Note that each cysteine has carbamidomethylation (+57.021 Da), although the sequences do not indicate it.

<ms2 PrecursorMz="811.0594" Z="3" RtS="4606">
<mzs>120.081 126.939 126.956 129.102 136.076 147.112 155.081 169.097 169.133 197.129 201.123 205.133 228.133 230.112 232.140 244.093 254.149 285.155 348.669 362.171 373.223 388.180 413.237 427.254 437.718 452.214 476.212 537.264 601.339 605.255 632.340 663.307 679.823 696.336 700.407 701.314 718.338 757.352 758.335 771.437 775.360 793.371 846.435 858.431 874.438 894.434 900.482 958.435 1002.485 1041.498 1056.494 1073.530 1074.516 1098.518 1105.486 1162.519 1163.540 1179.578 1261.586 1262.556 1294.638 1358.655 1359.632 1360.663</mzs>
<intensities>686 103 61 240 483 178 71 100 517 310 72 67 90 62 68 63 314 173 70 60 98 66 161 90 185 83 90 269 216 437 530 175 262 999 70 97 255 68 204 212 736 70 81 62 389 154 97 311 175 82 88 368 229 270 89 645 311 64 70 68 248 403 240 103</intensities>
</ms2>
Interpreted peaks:
immonium F 120.081
y1-H2O 129.102
y1 147.112
internal AP 169.097
internal PV-CO 169.133
internal PV 197.129
internal VQ 228.133
internal NE 244.093
internal PVG 254.149
internal GVQ 285.155
y6^2 348.669
b3 362.171
y4 452.214
b4 476.212
b5 605.255
y6-CH4SO 632.340
internal PVGFFD 663.307
y12^2 679.823
y6 696.336
b6-NH3 701.314
b6 718.338
b7-H2O 757.352
b7-NH3 758.335
b7 775.360
y8-CH4SO 894.434
y8 958.435
b9 1002.485
y9-CH4SO 1041.498
b10-NH3 1056.494
b10 1073.530
y20-NH3^2 1098.518
y10 1162.519
y11 1261.586
y12-CH4SO 1294.638
Peptide candidates: {"AFE(me)NELGVQAPVGFFDPFGM(ox)TK": "85%"}
Molecular formula: C113H163N25O33S
Calculated mass: 2430.1566 Da
Mass error: -0.1 ppm
Backbone bonds with an ion: 13 of 21
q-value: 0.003

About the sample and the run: Digestion enzyme: trypsin. The fragmentation method was HCD.